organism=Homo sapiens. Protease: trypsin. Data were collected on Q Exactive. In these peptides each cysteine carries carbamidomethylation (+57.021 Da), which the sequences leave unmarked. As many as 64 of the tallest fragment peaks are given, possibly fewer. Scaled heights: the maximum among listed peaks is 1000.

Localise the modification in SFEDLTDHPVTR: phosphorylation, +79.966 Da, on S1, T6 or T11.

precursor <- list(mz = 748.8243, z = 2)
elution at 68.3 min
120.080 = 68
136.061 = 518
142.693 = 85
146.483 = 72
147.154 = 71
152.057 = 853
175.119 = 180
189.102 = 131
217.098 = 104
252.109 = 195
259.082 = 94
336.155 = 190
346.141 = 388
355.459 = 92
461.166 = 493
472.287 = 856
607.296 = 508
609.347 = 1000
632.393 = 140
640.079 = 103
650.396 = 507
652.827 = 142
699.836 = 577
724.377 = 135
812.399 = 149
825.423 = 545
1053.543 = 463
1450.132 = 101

The observation of y7 at 825.423 and y9 at 1053.543 is consistent with S1 and inconsistent with T6. There is a fit between y4 at 472.287, y5 at 609.347 and y7 at 825.423 and S1, and none between y4 at 472.287, y5 at 609.347 and y7 at 825.423 and T11. The site is S1, that is, S(ph)FEDLTDHPVTR.

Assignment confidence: very high
Annotation: 175.12 y1 +R, 472.29 y4 +PVT, 609.35 y5 +H, 724.38 y6 +D, 825.42 y7 +T, 1053.54 y9 +DL, 217.10 b2-H3PO4, 346.14 b3-H3PO4, 461.17 b4-H3PO4, 699.84 p-H3PO4 2+, 120.08 F immonium